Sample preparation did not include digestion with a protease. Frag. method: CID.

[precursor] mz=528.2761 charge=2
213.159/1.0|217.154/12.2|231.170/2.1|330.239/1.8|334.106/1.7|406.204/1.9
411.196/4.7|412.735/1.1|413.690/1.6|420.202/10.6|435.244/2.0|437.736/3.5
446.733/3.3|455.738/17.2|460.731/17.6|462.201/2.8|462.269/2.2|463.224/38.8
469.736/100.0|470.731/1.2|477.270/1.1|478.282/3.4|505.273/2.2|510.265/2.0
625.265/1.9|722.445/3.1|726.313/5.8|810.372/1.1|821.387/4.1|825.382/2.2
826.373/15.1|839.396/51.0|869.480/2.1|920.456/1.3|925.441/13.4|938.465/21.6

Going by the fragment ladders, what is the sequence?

From precursor m/z 528.2761 and charge 2+, the neutral mass comes to 1054.538 Da.

Beginning at water plus a proton (19.018), read the y ions from the C-terminus:
y2 217.154: +198.136 = a gap consistent with V + V
y3 330.239: +113.085 = L/I
y? 722.445: +392.206 = residues left unassigned
y? 869.480: +147.035 = M(+15.99)
From the final y ion to the whole peptide (MH+): 186.06 = maybe W, or A + D, or E + G; order not shown

Series: b; read from: N-terminus; start: a proton (1.007):
b? 334.106: +333.099 = maybe M(+15.99) + W; order not shown
b? 462.201: +128.095 = K
b? 625.265: +163.064 = Y
b? 726.313: +101.048 = T
b? 839.396: +113.083 = L/I
b? 938.465: +99.069 = V
Taking water and the last b ion from MH+ leaves 99.07 = V

That gives (186.06 Da)M[+15.9949]KYTLVV; these steps do not settle the rest. Read L as L or I.

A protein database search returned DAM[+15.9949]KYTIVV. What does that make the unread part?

186.06: DA, 186.064 by calculation
The peptide's calculated mass is 1054.537 Da.

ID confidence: 99%
Peak annotations: [(469.736, "b(8)^2"), (839.396, "b(7)"), (938.465, "b(8)"), (460.731, "b(8)-H2O^2"), (217.154, "y(2)"), (420.202, "b(7)^2"), (726.313, "b(6)"), (411.196, "b(7)-H2O^2"), (821.387, "b(7)-H2O"), (722.445, "y(6)"), (462.201, "b(4)"), (869.480, "y(7)"), (435.244, "y(7)^2"), (625.265, "b(5)"), (330.239, "y(3)"), (334.106, "b(3)"), (920.456, "b(8)-H2O"), (477.270, "int. YTIV"), (213.159, "int. IV")]